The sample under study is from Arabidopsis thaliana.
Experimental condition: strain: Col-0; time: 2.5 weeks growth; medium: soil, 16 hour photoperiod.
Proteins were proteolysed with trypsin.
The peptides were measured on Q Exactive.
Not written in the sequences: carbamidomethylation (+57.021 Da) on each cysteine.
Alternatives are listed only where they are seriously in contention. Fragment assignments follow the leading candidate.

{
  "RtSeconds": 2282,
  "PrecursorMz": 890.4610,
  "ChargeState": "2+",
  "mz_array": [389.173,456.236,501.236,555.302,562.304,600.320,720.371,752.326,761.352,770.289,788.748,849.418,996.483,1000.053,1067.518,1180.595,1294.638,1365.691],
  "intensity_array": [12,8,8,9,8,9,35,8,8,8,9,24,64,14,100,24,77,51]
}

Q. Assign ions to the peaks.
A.
562.304  y5+
720.371  y7+
849.418  y8+
996.483  y9+
1067.518  y10+
1180.595  y11+
1294.638  y12+
1365.691  y13+
600.320  b6+

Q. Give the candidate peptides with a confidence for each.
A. VLAMANLAFEGTCIAAK
How sure: 99%

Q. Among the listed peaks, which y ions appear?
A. y5, y7, y8, y9, y10, y11, y12 and y13.

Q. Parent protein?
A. Beta-amylase 2, chloroplastic (BAM2, O65258), residues 361 to 377 (not unique: other genes encoding it, 1).